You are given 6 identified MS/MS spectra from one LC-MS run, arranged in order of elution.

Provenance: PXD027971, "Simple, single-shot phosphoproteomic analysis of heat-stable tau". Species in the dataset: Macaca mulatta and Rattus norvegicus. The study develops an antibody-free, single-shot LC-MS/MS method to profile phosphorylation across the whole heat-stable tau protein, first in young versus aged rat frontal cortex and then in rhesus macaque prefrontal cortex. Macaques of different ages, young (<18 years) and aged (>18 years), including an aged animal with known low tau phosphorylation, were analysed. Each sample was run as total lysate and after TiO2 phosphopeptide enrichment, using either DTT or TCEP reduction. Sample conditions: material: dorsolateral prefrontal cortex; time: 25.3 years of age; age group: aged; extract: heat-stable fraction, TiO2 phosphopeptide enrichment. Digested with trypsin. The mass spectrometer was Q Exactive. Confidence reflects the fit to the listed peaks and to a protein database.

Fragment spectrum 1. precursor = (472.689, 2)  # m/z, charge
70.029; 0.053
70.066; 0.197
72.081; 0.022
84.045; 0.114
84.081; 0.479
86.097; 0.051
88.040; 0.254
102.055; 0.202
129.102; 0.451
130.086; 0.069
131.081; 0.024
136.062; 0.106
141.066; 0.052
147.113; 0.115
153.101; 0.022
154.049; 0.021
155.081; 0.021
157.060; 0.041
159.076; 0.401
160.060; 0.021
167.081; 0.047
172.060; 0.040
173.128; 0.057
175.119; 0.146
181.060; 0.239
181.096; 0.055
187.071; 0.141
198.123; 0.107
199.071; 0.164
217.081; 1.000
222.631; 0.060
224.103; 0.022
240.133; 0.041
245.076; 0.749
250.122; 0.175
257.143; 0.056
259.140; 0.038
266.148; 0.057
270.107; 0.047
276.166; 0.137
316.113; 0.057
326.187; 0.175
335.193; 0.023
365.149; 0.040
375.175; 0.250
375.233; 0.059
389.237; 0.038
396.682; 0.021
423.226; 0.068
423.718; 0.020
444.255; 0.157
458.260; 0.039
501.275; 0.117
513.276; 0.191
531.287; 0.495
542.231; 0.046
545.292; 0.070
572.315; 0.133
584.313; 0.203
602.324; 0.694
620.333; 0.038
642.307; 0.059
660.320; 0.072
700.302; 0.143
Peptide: DEASS[+79.9663]VTR (0.99)
Chemical formula: C33H58N11O19P
Matched intensity: 53%
Observed mass: 943.363 Da
Stretches of unproven order: D1-E2
Peaks accounted for:
m/z 175.12: y1
m/z 276.17: y2
m/z 375.23: y3
m/z 542.23: y4
m/z 700.30: y6
m/z 245.08: b2
m/z 316.11: b3
m/z 259.14: y2-NH3
m/z 444.26: y4-H3PO4
m/z 222.63: y4-H3PO4++
m/z 531.29: y5-H3PO4
m/z 266.15: y5-H3PO4++
m/z 602.32: y6-H3PO4
m/z 88.04: a1
m/z 217.08: a2
m/z 131.08: int. AS-CO
m/z 141.07: int. AS-H2O
m/z 159.08: int. AS
m/z 72.08: imm V
m/z 84.05: imm E-H2O
m/z 102.06: imm E

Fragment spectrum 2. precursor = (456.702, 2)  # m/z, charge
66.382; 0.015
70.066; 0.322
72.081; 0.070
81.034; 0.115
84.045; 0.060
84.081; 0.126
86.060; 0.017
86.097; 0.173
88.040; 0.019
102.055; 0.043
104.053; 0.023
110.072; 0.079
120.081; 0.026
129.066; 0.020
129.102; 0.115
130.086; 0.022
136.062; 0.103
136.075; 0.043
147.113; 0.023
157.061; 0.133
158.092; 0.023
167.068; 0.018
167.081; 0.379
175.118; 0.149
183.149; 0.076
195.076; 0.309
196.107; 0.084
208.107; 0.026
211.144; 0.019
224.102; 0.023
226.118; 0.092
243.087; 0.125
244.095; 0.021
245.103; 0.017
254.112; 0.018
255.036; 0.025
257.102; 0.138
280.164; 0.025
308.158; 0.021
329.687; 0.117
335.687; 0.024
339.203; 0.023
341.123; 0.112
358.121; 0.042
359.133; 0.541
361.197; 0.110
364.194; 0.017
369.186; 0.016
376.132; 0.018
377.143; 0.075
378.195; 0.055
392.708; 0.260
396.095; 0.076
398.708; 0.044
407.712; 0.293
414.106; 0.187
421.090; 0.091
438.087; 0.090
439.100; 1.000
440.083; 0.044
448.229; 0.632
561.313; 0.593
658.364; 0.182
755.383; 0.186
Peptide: SS[+79.9663]PLSWR (0.90) or S[+79.9663]SPLSWR (0.05)
The site of the modification is ambiguous.
Chemical formula: C37H58N11O14P
Matched intensity: 35%
Observed mass: 911.389 Da
Stretches of unproven order: S1-S2
Peaks accounted for for the leading candidate:
m/z 175.12: y1
m/z 361.20: y2
m/z 448.23: y3
m/z 561.31: y4
m/z 658.36: y5
m/z 329.69: y5++
m/z 255.04: b2
m/z 158.09: y1-NH3
m/z 364.19: y6-H3PO4++
m/z 157.06: b2-H3PO4
m/z 254.11: b3-H3PO4
m/z 407.71: prec-H3PO4++
m/z 70.07: imm P
m/z 86.10: imm L/I

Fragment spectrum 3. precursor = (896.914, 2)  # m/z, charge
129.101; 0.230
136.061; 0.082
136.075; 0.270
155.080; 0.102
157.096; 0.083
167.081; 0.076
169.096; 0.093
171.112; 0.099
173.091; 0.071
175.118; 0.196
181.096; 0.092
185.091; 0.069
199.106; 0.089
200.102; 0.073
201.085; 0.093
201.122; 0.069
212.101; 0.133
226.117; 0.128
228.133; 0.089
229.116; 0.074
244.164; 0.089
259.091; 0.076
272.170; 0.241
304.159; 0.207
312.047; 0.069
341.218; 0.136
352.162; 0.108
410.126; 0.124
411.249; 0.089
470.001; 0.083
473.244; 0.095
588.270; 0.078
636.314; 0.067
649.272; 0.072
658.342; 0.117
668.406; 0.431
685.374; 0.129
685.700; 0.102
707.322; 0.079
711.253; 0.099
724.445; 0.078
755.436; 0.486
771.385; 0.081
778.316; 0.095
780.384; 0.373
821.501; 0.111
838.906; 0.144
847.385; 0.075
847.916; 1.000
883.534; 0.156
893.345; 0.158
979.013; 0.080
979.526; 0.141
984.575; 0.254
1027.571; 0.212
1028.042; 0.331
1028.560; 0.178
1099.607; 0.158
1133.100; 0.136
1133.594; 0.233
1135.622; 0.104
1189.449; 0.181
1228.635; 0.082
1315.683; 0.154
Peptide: YS[+79.9663]FSEDTKSPLSVPR (0.98)
Chemical formula: C76H118N19O29P
Matched intensity: 38%
Observed mass: 1791.813 Da
Stretches of unproven order: Y1-F3, P10-V13
Peaks accounted for:
m/z 175.12: y1
m/z 272.17: y2
m/z 668.41: y6
m/z 755.44: y7
m/z 883.53: y8
m/z 984.58: y9
m/z 1099.61: y10
m/z 1228.64: y11
m/z 1315.68: y12
m/z 658.34: y12++
m/z 711.25: b6-H3PO4
m/z 847.92: prec-H3PO4++
m/z 136.08: imm Y

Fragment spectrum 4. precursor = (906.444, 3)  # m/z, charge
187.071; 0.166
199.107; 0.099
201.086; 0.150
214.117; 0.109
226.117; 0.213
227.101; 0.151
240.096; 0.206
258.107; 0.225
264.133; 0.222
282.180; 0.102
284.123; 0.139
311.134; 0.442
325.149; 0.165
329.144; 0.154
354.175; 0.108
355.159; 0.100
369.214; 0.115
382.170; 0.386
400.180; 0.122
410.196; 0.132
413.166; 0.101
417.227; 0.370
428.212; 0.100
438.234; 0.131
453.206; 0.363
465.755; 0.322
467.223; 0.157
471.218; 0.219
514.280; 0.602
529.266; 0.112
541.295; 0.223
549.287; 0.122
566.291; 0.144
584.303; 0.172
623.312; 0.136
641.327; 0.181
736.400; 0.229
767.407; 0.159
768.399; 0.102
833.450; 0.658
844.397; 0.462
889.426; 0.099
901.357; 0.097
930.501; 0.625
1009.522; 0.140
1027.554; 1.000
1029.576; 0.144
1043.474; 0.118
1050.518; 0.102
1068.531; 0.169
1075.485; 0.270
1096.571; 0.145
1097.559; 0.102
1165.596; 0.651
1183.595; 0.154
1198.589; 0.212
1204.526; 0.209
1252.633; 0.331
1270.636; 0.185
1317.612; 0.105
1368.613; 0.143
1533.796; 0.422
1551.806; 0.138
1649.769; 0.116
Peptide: EQAAALGPASATPALSSS[+79.9663]PPPPSTLYR (0.85) or EQAAALGPASATPALSS[+79.9663]SPPPPSTLYR (0.10)
The site of the modification is ambiguous.
Chemical formula: C116H186N31O42P
Matched intensity: 64%
Organism: Macaca mulatta
Observed mass: 2716.310 Da
Stretches of unproven order: E1-Q2, P8-T12, A14-L15, S16-S18, P22-R27
Peaks accounted for for the leading candidate:
m/z 736.40: y6
m/z 833.45: y7
m/z 417.23: y7++
m/z 930.50: y8
m/z 465.76: y8++
m/z 1027.55: y9
m/z 514.28: y9++
m/z 1368.61: y12
m/z 1649.77: y15
m/z 258.11: b2
m/z 329.14: b3
m/z 400.18: b4
m/z 471.22: b5
m/z 584.30: b6
m/z 641.33: b7
m/z 1068.53: b12
m/z 1165.60: b13
m/z 1096.57: y10-H3PO4
m/z 1183.60: y11-H3PO4
m/z 1270.64: y12-H3PO4
m/z 1551.81: y15-H3PO4
m/z 240.10: b2-H2O
m/z 311.13: b3-H2O
m/z 382.17: b4-H2O
m/z 453.21: b5-H2O
m/z 566.29: b6-H2O
m/z 623.31: b7-H2O
m/z 1050.52: b12-H2O
m/z 199.11: int. TP
m/z 214.12: int. AAA
m/z 226.12: int. GPA
m/z 282.18: int. PAL
m/z 369.21: int. PALS
m/z 428.21: int. PASAT

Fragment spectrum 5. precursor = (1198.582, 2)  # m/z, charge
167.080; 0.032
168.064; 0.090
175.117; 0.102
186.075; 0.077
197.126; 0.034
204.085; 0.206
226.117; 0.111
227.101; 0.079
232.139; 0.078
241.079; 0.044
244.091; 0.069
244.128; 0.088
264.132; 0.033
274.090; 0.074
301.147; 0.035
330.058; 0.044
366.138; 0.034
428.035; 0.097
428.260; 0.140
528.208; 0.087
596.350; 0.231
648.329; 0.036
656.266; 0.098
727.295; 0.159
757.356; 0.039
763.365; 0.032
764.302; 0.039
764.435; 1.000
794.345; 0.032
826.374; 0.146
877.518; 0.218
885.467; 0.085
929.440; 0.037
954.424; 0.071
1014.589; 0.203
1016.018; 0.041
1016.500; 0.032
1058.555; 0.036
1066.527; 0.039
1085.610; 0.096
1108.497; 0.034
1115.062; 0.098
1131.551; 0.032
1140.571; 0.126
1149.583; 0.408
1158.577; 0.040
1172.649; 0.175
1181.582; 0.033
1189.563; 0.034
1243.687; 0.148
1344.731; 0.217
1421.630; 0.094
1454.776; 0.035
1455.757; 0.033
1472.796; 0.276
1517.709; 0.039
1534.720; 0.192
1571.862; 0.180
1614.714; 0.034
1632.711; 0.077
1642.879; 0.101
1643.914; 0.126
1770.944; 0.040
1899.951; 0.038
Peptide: S[+79.9663]PTMEQAVQTASAHLPAPAPVGR (0.90)
Chemical formula: C99H163N30O35PS
Matched intensity: 72%
Observed mass: 2395.149 Da
Stretches of unproven order: M4-E5, P16-A17, P18-A19, P20-V21
Peaks accounted for:
m/z 175.12: y1
m/z 232.14: y2
m/z 428.26: y4
m/z 596.35: y6
m/z 764.44: y8
m/z 877.52: y9
m/z 1014.59: y10
m/z 1085.61: y11
m/z 1172.65: y12
m/z 1243.69: y13
m/z 1344.73: y14
m/z 1472.80: y15
m/z 1571.86: y16
m/z 1642.88: y17
m/z 1770.94: y18
m/z 1016.02: y20++
m/z 1066.53: y21++
m/z 1115.06: y22++
m/z 1632.71: b15
m/z 1454.78: y15-H2O
m/z 1455.76: y15-NH3
m/z 167.08: b2-H3PO4
m/z 528.21: b5-H3PO4
m/z 656.27: b6-H3PO4
m/z 727.30: b7-H3PO4
m/z 826.37: b8-H3PO4
m/z 954.42: b9-H3PO4
m/z 1421.63: b14-H3PO4
m/z 1534.72: b15-H3PO4
m/z 1614.71: b15-H2O
m/z 1149.58: prec-H3PO4++
m/z 1189.56: prec-H2O++
m/z 197.13: int. PV
m/z 301.15: int. QTA

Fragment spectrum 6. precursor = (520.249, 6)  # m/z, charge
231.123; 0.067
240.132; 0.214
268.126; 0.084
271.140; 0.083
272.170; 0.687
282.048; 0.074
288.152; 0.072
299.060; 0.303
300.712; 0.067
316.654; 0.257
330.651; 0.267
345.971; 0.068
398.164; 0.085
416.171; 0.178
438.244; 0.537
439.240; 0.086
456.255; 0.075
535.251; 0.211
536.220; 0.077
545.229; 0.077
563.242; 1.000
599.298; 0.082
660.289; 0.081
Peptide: GDKDFPPAAAQVAHQKPHASM[+15.9949]DKHPS[+79.9663]PR (0.90)
Chemical formula: C131H203N42O43PS
Matched intensity: 77%
Organism: Macaca mulatta
Observed mass: 3115.450 Da
Stretches of unproven order: G1-D4, P7-V12, A13-H24, P25-S26, P27-R28
Peaks accounted for:
m/z 272.17: y2
m/z 536.22: y4
m/z 416.17: b4
m/z 563.24: b5
m/z 660.29: b6
m/z 330.65: b6++
m/z 599.30: b12++
m/z 438.24: y4-H3PO4
m/z 288.15: y5-H3PO4++
m/z 398.16: b4-H2O
m/z 545.23: b5-H2O
m/z 535.25: a5
m/z 240.13: int. PAA
m/z 271.14: int. AAQ